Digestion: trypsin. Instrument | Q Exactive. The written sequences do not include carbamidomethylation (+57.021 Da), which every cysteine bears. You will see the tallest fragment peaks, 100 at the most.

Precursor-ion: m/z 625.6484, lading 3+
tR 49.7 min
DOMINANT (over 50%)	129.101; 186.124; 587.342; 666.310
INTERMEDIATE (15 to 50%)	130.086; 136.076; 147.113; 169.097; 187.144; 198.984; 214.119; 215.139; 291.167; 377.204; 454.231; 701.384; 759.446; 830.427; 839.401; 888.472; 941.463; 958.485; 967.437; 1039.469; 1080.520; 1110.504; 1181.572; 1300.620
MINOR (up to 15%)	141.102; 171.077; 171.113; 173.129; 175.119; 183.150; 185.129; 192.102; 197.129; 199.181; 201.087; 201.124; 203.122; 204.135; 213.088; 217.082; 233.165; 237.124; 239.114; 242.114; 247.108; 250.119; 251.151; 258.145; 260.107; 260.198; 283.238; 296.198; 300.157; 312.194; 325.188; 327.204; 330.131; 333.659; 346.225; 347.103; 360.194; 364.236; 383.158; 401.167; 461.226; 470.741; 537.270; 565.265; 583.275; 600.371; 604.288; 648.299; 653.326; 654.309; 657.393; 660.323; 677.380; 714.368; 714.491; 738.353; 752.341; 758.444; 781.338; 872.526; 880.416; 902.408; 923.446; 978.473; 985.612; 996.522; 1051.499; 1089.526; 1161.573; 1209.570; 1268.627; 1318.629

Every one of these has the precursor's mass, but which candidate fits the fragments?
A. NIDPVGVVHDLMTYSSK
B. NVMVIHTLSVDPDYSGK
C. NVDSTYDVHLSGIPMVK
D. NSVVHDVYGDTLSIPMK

NVMVIHTLSVDPDYSGK, option B.

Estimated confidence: 0.99
Peak assignments: y1-H2O at 129.101 | y1-NH3 at 130.086 | imm Y at 136.076 | y1 at 147.113 | a2 at 186.124 | y2 at 204.135 | b2 at 214.119 | y3 at 291.167 | y6 2+ at 333.659 | y4 at 454.231 | y6-H2O at 648.299 | y6 at 666.310 | y7 at 781.338 | y9 at 967.437 | y10 at 1080.520 | y11 at 1181.572 | y12-H2O at 1300.620 | y12 at 1318.629
Likely also present: ITVAEEAAMQENPITEK, charge 3, m/z 625.31; its peaks: b2 at 215.139 | y3 at 377.204 | y5 at 587.342 | y6 at 701.384 | b7 at 714.368 | y7 at 830.427 | y8 at 958.485 | y9 at 1089.526